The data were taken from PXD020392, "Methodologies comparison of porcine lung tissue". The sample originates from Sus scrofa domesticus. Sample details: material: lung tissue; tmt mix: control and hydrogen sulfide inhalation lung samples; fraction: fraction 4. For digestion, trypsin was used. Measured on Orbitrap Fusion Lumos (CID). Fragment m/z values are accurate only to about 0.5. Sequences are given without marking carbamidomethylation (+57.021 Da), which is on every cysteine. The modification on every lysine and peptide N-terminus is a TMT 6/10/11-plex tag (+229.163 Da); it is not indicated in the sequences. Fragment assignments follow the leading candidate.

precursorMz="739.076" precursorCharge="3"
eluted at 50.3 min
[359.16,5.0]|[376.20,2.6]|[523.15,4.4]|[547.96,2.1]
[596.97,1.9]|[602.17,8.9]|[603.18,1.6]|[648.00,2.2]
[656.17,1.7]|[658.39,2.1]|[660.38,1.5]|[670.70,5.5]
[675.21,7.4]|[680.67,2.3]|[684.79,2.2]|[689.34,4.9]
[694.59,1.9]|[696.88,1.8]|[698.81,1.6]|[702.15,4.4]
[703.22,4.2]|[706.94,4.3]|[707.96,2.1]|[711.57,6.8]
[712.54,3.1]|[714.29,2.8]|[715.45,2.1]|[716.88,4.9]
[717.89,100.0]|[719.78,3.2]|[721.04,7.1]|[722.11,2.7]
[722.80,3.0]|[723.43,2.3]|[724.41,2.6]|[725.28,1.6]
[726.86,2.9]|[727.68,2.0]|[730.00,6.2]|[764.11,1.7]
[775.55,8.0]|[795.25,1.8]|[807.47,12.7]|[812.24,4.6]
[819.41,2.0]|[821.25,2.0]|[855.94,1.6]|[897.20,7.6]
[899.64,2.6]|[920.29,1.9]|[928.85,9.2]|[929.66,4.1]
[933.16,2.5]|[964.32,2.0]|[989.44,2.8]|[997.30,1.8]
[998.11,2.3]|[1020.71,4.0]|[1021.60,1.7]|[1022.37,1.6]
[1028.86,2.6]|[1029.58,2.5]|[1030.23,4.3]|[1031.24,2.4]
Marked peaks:
| m/z | ion |
|---|---|
| 658.39 | y6 |
| 807.47 | y13²⁺ |
| 602.17 | b3 |
| 689.34 | b4 |
| 928.85 | y15²⁺ or b13²⁺ |
| 603.18 | b3+i |
First choice: EQDSPLM[Oxidation]KPGALDAIR (confidence 99%)
Modifications: oxidation on M7
Formula: C90[13C]8H165N23[15N]2O30S
Theoretical neutral mass: 2214.2084 Da
Intensity explained: 12%
Observed mass: 2214.206 Da